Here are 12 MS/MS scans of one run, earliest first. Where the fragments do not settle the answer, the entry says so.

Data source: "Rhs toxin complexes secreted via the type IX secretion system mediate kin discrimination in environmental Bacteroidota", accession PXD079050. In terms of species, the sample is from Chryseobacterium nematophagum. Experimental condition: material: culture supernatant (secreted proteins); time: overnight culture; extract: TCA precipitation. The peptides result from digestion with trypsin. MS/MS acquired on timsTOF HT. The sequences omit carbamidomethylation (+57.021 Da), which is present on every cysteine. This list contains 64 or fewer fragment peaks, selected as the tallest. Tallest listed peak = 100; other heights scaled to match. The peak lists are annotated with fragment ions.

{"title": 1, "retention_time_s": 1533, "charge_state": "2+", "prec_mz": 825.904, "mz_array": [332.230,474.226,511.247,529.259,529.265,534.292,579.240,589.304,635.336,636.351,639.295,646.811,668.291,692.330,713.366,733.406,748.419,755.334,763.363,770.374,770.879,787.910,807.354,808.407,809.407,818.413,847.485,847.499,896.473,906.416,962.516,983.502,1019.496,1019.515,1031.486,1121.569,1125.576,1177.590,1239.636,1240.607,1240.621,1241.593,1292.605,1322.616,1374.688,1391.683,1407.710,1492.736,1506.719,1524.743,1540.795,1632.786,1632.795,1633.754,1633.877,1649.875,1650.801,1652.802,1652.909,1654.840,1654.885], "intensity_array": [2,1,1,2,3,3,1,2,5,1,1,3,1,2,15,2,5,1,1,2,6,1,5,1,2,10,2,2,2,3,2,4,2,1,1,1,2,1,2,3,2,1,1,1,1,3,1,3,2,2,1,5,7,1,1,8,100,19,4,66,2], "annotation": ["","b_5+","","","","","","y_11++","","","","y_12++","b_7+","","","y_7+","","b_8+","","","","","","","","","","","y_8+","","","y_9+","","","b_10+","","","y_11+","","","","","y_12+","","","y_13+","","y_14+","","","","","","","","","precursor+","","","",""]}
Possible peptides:
  GTTVDGHSYIASSVEK | 0.90
Calculated monoisotopic mass: 1649.7897 Da; Taxon: Chryseobacterium nematophagum; Precursor neutral mass: 1649.793 Da

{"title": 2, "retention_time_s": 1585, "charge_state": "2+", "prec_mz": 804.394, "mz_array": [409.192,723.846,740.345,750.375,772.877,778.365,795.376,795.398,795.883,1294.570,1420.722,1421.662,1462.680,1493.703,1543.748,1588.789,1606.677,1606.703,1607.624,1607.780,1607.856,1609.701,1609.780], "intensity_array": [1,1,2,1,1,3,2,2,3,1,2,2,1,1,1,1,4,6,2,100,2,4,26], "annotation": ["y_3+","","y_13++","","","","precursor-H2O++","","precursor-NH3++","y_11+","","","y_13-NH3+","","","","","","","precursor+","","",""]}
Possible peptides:
  KGKEGAEEIQEMMK | 0.60
Precursor neutral mass: 1606.773 Da

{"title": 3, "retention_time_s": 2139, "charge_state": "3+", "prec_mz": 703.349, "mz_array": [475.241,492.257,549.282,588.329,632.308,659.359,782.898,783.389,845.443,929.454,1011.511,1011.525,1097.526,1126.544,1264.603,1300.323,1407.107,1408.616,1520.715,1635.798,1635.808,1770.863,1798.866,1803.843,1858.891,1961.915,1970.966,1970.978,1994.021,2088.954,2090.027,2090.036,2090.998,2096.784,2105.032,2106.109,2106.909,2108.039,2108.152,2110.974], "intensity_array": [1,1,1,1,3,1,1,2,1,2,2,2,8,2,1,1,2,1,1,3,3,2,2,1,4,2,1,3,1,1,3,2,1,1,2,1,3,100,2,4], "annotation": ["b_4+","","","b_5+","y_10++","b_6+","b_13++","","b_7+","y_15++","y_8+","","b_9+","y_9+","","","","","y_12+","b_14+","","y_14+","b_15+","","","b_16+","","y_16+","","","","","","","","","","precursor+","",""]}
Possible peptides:
  HLSHLAWHDPLQEAYYK | 0.99
Calculated monoisotopic mass: 2107.0276 Da; Precursor neutral mass: 2107.025 Da

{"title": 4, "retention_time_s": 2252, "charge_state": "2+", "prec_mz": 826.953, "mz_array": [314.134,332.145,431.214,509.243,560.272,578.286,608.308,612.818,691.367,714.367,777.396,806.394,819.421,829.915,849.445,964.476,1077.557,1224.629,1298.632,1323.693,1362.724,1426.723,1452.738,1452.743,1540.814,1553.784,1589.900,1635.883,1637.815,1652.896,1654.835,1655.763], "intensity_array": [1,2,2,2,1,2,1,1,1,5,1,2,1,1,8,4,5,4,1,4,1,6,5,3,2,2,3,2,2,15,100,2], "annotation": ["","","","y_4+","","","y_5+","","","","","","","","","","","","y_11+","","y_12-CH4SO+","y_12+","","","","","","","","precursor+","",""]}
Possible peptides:
  LIKDTDFVIVTM(+15.99)NK | 0.90
Calculated monoisotopic mass: 1651.8855 Da; Precursor neutral mass: 1651.891 Da
Probable second peptide in the scan: TTEVFLDPNKFSEK, charge 2, m/z 827.92; its peaks: b_3+ 332.145, b_4+ 431.214, b_5+ 578.286, b_6+ 691.367, b_7+ 806.394, y_7+ 849.445, y_8+ 964.476, y_9+ 1077.557, y_10+ 1224.629, y_11+ 1323.693, y_12+ 1452.738, y_13+ 1553.784

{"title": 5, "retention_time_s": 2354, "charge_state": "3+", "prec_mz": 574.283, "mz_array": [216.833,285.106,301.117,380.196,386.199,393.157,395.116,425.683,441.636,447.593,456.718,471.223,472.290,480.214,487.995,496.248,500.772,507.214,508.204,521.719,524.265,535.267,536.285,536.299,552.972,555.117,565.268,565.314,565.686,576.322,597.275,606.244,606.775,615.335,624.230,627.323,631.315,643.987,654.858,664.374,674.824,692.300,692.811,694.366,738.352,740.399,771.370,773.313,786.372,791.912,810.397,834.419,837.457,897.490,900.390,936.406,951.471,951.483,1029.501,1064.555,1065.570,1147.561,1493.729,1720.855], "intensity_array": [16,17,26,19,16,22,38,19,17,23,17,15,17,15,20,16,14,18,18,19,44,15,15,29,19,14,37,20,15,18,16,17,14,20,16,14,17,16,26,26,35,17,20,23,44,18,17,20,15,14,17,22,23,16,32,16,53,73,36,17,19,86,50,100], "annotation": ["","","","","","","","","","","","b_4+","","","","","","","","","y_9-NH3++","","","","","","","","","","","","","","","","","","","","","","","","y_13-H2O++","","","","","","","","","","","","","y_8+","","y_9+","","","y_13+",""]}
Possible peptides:
  NLENGEIDFDDLKAK | 0.90
Calculated monoisotopic mass: 1719.8315 Da; Taxon: Chryseobacterium nematophagum; Precursor neutral mass: 1719.827 Da

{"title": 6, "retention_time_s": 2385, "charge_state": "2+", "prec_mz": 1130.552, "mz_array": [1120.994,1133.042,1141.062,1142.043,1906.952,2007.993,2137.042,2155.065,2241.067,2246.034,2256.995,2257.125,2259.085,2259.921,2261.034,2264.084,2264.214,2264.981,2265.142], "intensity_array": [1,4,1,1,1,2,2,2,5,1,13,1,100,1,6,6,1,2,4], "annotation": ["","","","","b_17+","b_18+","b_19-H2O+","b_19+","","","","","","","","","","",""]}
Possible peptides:
  KHFPVTGENPNELSNEITFS | 0.60
Precursor neutral mass: 2259.089 Da

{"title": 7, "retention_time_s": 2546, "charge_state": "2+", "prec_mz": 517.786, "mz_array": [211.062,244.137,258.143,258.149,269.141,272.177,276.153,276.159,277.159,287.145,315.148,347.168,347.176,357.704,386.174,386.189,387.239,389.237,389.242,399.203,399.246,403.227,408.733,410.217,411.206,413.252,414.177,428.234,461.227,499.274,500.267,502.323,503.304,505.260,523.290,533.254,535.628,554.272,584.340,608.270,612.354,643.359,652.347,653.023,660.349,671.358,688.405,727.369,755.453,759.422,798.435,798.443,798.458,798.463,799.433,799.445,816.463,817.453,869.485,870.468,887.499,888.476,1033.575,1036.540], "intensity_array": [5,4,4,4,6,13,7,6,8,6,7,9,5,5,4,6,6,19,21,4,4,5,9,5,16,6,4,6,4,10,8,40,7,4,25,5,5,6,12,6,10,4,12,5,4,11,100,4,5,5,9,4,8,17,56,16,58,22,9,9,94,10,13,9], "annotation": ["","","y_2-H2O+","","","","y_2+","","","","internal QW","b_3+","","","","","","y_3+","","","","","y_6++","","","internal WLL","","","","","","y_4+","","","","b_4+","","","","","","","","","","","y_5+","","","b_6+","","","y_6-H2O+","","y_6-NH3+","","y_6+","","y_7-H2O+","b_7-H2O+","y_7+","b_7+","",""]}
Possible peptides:
  FAQWLLEK | 0.99
Calculated monoisotopic mass: 1033.5597 Da; Precursor neutral mass: 1033.557 Da

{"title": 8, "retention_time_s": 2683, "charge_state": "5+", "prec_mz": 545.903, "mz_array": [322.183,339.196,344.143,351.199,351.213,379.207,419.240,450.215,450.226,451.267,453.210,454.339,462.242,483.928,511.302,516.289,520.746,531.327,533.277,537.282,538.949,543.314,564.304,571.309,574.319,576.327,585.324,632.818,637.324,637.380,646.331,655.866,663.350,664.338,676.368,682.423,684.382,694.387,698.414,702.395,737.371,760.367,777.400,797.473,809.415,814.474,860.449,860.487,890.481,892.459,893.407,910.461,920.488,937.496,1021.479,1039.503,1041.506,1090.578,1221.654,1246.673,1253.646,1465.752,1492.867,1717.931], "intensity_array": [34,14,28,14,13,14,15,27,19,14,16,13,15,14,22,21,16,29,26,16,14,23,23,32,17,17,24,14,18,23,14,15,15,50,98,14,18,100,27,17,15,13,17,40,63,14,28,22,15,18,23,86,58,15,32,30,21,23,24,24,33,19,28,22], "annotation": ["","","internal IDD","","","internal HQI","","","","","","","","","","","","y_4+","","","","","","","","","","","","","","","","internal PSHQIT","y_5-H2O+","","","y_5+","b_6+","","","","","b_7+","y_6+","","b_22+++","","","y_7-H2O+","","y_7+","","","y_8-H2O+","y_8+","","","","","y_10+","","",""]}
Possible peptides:
  IIKIDDVIPSHQITLETDYDRIK | 0.90
Calculated monoisotopic mass: 2724.4698 Da; Precursor neutral mass: 2724.479 Da

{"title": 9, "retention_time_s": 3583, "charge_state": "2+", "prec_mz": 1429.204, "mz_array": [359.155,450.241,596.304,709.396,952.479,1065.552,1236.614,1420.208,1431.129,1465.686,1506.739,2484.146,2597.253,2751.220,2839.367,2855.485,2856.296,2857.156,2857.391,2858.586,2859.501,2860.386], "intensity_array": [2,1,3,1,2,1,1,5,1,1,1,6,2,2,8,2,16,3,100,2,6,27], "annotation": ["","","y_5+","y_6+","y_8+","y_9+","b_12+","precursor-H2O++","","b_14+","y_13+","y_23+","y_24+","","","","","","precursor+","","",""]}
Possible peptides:
  LFLGSSTGNM(+15.99)LVDNPETLENIFSNTK | 0.90
Calculated monoisotopic mass: 2856.3851 Da; Precursor neutral mass: 2856.393 Da

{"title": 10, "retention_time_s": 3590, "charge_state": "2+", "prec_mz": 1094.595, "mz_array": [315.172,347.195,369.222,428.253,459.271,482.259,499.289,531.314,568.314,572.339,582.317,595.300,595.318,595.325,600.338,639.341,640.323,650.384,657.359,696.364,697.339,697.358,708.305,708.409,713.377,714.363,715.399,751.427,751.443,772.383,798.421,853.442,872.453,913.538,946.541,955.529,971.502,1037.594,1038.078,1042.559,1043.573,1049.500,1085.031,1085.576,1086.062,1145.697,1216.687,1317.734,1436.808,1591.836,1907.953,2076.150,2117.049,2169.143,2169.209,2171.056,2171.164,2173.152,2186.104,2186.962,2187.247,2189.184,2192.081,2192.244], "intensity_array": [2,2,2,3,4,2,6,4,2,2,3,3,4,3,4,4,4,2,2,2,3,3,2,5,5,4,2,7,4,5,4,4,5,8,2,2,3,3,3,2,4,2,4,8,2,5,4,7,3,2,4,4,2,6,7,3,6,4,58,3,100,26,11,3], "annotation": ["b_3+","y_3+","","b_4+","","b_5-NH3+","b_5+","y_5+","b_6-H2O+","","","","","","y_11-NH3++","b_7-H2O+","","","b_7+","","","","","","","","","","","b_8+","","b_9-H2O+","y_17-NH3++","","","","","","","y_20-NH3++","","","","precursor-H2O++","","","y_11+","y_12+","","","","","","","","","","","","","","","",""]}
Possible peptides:
  SNLIASADVTTTQELLALAEK | 0.90
Calculated monoisotopic mass: 2187.1634 Da; Taxon: Chryseobacterium nematophagum; Precursor neutral mass: 2187.175 Da

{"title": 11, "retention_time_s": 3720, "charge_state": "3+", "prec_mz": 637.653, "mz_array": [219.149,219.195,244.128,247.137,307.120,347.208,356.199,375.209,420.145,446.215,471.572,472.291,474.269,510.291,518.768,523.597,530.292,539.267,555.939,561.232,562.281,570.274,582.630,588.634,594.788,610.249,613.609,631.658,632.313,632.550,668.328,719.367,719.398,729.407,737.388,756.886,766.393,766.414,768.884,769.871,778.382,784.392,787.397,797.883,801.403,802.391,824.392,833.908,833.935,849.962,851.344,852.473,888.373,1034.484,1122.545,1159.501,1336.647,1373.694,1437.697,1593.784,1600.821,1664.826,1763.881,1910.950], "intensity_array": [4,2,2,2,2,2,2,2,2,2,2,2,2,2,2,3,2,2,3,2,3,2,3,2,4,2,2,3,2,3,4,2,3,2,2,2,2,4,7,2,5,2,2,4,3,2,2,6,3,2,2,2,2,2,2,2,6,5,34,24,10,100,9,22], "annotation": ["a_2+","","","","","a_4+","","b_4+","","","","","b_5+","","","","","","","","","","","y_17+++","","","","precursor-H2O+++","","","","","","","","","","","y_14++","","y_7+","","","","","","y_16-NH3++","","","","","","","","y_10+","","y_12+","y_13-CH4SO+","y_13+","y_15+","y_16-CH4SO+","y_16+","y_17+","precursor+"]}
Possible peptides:
  FVAGVTDVSKEM(+15.99)GGIQEK | 0.90
Calculated monoisotopic mass: 1909.9455 Da; Taxon: Chryseobacterium nematophagum; Precursor neutral mass: 1909.937 Da

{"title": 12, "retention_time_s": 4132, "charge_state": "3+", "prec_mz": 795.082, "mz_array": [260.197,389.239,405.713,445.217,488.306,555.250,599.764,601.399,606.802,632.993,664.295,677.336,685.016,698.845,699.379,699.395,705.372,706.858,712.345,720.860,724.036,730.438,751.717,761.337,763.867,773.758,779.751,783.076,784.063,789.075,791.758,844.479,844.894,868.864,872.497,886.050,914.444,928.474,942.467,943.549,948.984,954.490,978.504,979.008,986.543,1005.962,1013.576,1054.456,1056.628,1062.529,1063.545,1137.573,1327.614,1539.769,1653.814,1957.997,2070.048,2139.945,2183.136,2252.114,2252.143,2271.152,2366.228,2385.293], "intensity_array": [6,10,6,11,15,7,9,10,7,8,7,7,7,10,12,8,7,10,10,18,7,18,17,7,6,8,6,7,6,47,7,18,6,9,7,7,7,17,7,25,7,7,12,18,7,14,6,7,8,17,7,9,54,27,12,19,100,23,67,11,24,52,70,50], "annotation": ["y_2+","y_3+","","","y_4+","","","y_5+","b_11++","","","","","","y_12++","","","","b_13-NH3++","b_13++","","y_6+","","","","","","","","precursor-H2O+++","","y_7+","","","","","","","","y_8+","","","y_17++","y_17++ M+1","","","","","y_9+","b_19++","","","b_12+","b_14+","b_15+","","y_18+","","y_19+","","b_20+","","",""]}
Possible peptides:
  LSINTDARDPEDIVNEIVEKL | 0.99
Calculated monoisotopic mass: 2382.2278 Da; Taxon: Chryseobacterium nematophagum; Precursor neutral mass: 2382.224 Da